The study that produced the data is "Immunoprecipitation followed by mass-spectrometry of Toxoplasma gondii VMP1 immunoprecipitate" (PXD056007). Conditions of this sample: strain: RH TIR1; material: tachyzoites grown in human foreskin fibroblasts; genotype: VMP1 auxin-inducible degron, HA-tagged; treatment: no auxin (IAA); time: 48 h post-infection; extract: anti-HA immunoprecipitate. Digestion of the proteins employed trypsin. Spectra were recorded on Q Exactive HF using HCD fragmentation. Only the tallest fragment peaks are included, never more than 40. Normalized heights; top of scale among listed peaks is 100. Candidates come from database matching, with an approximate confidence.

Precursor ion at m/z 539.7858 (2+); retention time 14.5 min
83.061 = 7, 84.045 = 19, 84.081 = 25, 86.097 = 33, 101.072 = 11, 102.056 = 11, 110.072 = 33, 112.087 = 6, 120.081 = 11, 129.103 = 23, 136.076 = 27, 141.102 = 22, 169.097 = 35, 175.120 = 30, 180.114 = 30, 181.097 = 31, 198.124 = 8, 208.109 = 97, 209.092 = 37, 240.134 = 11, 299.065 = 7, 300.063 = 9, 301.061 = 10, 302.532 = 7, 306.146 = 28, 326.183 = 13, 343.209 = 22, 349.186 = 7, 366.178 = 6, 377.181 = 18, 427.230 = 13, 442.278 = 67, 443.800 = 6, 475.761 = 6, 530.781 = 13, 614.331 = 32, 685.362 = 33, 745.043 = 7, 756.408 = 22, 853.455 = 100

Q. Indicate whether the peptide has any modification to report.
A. None.

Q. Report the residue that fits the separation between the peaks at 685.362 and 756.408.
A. The distance between the peaks is 71.046, which fits the residue mass of alanine (A), 71.037.

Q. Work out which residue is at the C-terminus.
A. Arginine [R].

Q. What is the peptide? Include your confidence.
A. QPPAAGDVPAR
ID confidence: 0.99

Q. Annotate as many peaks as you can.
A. 853.455 -> y9, 208.109 -> b2-H2O, 442.278 -> y4, 209.092 -> b2-NH3, 169.097 -> int(PA), 685.362 -> y7, 614.331 -> y6, 175.120 -> y1, 306.146 -> b3-NH3, 343.209 -> y3, 141.102 -> int(PA-CO), 756.408 -> y8, 84.045 -> imm. Q-NH3, 377.181 -> b4-NH3, 427.230 -> y9^2, 326.183 -> y3-NH3, 530.781 -> parent-H2O^2, 240.134 -> int(PAA), 101.072 -> a1, 198.124 -> a2, 112.087 -> imm. R-NH3, 475.761 -> y10^2

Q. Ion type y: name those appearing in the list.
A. y1, y3, y4, y6, y7, y8, y9 and y10.

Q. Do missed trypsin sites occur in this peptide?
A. Count: 0.

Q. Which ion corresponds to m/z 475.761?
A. Peak at m/z 475.761, assigned y10^2: the last 10 residues (PPAAGDVPAR), charge 2+.